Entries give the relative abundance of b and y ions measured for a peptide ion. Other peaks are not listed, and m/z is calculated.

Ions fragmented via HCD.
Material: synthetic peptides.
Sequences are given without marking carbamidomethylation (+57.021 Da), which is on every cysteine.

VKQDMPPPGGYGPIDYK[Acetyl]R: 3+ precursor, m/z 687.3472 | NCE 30
[
175.119,0.12 "y1"
228.171,0.06 "b2"
345.224,0.04 "y2"
350.178,0.14 "b6²⁺"
356.229,0.02 "b3"
398.705,0.11 "b7²⁺"
417.229,0.65 "y6²⁺"
445.740,0.31 "y7²⁺"
471.256,0.03 "b4"
504.253,0.03 "b10²⁺"
508.288,0.39 "y3"
527.272,0.02 "y8²⁺"
602.297,0.35 "b5"
614.295,0.03 "b12²⁺"
623.315,0.84 "y4"
632.820,0.36 "y11²⁺"
681.346,1.00 "y12²⁺"
699.349,0.21 "b6"
729.872,0.67 "y13²⁺"
736.399,0.33 "y5"
796.402,0.03 "b7"
833.452,0.85 "y6"
890.473,0.78 "y7"
950.476,0.07 "b9"
980.983,0.03 "y17²⁺"
1007.498,0.24 "b10"
1053.536,0.13 "y8"
1110.558,0.13 "y9"
1167.579,0.27 "y10"
1170.561,0.14 "b11"
1227.583,0.18 "b12"
1264.632,0.42 "y11"
1361.685,0.04 "y12"
]

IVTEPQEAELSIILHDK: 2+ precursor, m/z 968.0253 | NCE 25
[
213.160,0.12 "b2"
314.207,0.10 "b3"
399.199,0.08 "y3"
443.250,0.11 "b4"
512.283,0.10 "y4"
625.367,0.05 "y5"
746.904,1.00 "y13²⁺"
797.404,0.03 "b7"
811.425,0.10 "y14²⁺"
825.483,0.11 "y7"
861.949,0.37 "y15²⁺"
911.483,0.03 "y16²⁺"
938.567,0.05 "y8"
1067.609,0.07 "y9"
1110.568,0.03 "b10"
1138.647,0.11 "y10"
1267.689,0.08 "y11"
1492.801,0.60 "y13"
1621.843,0.03 "y14"
1722.891,0.10 "y15"
]

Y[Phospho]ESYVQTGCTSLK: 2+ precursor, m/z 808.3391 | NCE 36
[
147.113,0.23 "y1"
260.197,0.07 "y2"
347.229,0.22 "y3"
373.080,1.00 "b2"
448.277,0.24 "y4"
460.112,0.46 "b3"
608.307,0.08 "y5"
665.329,0.52 "y6"
766.376,0.69 "y7"
894.435,0.61 "y8"
993.503,0.55 "y9"
1156.567,0.24 "y10"
1243.599,0.26 "y11"
]

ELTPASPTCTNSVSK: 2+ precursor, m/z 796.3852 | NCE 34
[
147.113,0.07 "y1"
234.145,0.20 "y2"
243.134,0.36 "b2"
344.182,0.08 "b3"
420.245,0.07 "y4"
497.237,0.19 "y9²⁺"
534.288,0.07 "y5"
540.753,0.14 "y10²⁺"
624.798,0.41 "y12²⁺"
635.336,0.11 "y6"
675.322,0.09 "y13²⁺"
795.367,0.14 "y7"
896.414,0.11 "y8"
993.467,1.00 "y9"
1080.499,0.54 "y10"
1151.536,0.22 "y11"
1248.589,0.54 "y12"
1349.637,0.02 "y13"
]

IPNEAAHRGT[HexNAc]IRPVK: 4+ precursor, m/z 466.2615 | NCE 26
[
211.144,0.02 "b2"
513.286,0.02 "y12³⁺"
551.301,0.12 "y13³⁺"
572.644,0.02 "b14³⁺"
583.652,1.00 "y14³⁺"
633.867,0.02 "y9²⁺"
669.386,0.02 "y10²⁺"
704.905,0.07 "y11²⁺"
769.426,0.08 "y12²⁺"
826.447,0.07 "y13²⁺"
]

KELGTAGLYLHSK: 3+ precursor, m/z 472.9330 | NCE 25
[
147.113,0.04 "y1"
234.145,0.14 "y2"
242.648,0.05 "y4²⁺"
258.145,0.04 "b2"
300.671,0.04 "b6²⁺"
324.179,0.34 "y5²⁺"
329.182,0.05 "b7²⁺"
371.204,0.23 "y3"
380.721,0.14 "y6²⁺"
409.232,0.25 "y7²⁺"
428.250,0.04 "b4"
444.751,0.11 "y8²⁺"
467.256,0.66 "b9²⁺"
484.288,0.45 "y4"
495.274,0.02 "y9²⁺"
523.785,0.07 "y10²⁺"
529.298,0.18 "b5"
580.327,0.12 "y11²⁺"
592.327,0.05 "b11²⁺"
600.335,0.11 "b6"
635.843,0.14 "b12²⁺"
644.848,0.20 "y12²⁺"
647.351,1.00 "y5"
657.357,0.77 "b7"
760.435,0.14 "y6"
770.441,0.34 "b8"
817.457,0.29 "y7"
888.494,0.07 "y8"
933.504,0.07 "b9"
1046.588,0.07 "b10"
]

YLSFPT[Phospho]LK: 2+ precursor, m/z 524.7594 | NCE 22
[
147.113,0.01 "y1"
260.197,0.02 "y2"
277.155,0.44 "b2"
364.187,0.07 "b3"
443.228,0.01 "y7²⁺"
511.255,0.02 "b4"
538.264,0.11 "y4"
685.332,0.08 "y5"
772.364,1.00 "y6"
885.448,0.07 "y7"
]

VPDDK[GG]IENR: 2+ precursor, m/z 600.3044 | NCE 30
[
175.119,0.02 "y1"
197.128,0.02 "b2"
289.162,0.05 "y2"
418.204,0.05 "y3"
427.182,0.01 "b4"
502.244,0.02 "y7²⁺"
531.289,0.05 "y4"
550.770,1.00 "y8²⁺"
669.320,0.01 "b5"
773.426,0.04 "y5"
782.404,0.01 "b6"
888.453,0.06 "y6"
911.447,0.01 "b7"
1003.480,0.14 "y7"
1100.533,0.07 "y8"
]

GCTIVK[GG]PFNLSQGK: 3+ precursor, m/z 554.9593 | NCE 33
[
147.113,0.05 "y1"
204.134,0.13 "y2"
218.059,0.26 "b2"
319.107,0.13 "b3"
332.193,0.08 "y3"
419.225,0.33 "y4"
432.191,0.04 "b4"
445.740,0.13 "y8²⁺"
531.260,0.03 "b5"
532.309,0.19 "y5"
566.809,0.32 "y9²⁺"
616.343,0.11 "y10²⁺"
646.352,0.28 "y6"
773.397,0.02 "b6"
793.420,0.14 "y7"
890.473,1.00 "y8"
1132.611,0.09 "y9"
1231.679,0.04 "y10"
]